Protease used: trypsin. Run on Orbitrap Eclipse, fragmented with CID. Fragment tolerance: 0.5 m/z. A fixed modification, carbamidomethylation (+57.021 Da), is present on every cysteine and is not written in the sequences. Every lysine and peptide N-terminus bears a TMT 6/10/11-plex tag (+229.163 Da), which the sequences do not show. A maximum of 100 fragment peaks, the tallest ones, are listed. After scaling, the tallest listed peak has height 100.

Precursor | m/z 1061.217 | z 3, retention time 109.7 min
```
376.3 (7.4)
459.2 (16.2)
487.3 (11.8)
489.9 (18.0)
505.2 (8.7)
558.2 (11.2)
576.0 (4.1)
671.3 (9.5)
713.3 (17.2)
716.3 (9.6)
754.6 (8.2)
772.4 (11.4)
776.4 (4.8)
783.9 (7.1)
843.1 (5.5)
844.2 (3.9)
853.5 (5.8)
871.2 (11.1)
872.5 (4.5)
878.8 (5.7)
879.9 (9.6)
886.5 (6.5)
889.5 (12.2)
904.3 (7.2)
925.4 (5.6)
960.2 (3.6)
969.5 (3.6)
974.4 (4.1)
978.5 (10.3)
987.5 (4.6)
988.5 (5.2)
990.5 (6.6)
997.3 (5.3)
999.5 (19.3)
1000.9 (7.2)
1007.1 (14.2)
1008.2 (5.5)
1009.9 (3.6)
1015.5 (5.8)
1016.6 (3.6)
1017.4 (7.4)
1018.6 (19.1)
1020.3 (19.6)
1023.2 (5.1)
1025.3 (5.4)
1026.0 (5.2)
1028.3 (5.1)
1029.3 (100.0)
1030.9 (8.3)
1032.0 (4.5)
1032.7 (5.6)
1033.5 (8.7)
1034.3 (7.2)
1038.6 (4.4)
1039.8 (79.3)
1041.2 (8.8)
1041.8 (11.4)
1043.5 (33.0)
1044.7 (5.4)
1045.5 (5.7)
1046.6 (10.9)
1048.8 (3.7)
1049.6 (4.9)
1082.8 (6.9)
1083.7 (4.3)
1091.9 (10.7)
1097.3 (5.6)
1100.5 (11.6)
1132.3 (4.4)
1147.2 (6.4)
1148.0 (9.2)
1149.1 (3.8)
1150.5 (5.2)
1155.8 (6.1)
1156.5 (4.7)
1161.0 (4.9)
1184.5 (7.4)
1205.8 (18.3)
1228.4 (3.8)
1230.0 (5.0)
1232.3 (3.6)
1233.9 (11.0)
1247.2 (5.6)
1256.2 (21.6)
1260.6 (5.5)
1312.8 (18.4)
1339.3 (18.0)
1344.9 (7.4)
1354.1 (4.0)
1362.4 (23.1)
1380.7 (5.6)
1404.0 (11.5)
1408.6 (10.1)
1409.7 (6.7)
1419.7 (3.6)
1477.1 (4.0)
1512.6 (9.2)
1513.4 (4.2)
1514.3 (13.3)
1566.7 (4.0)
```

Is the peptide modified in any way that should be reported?
Yes. Present: dioxidation on W22.

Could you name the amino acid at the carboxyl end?
K, that is, lysine.

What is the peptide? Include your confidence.
NDVITVQTPAFAESVTEGDVRW[Dioxidation]EK
Estimated confidence: probable, 90%
Other contenders: n/a

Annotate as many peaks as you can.
y1+ at 376.3, y2+ at 505.2, y5+ at 978.5, y5++ at 489.9, y7+ at 1150.5, y9+ at 1380.7, y11+ at 1566.7, y11++ at 783.9, y16++ at 1041.8, y17++ at 1091.9, y19++ at 1205.8, y20++ at 1256.2, y21++ at 1312.8, y22++ at 1362.4, y23++ at 1419.7, b2+ at 459.2, b3+ at 558.2, b4+ at 671.3, b5+ at 772.4, b7+ at 999.5, b8+ at 1100.5, b22++ at 1339.3, b23++ at 1404.0, y2-H2O+ at 487.3, b6-H2O+ at 853.5